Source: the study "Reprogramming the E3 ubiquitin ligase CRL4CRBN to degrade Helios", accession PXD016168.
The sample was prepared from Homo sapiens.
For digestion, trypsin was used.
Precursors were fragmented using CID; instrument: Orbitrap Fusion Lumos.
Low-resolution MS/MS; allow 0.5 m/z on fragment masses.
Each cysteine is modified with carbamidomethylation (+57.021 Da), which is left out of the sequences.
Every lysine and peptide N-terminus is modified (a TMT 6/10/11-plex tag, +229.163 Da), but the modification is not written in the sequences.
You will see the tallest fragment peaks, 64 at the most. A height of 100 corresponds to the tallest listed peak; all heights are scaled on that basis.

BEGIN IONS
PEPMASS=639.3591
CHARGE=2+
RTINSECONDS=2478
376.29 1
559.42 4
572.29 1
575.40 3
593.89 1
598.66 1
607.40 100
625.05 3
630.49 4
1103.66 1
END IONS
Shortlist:
- VNEM[Oxidation]SAILR, probability 90%
Chemical formula: C51[13C]4H97N14[15N]O17S
Calculated mass: 1276.7012 Da
Precursor error: +1.9 ppm
Matched intensity: 8%
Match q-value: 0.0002
From protein: BLOC-1-related complex subunit 5 (BORCS5, Q969J3)
Protein positions: 149-157
Stretches of unproven order: V1-E3, S5-L8
Fragment matches:
m/z 630.49: prec-18(2+)
m/z 559.42: y5
m/z 572.29: b3
m/z 1103.66: b8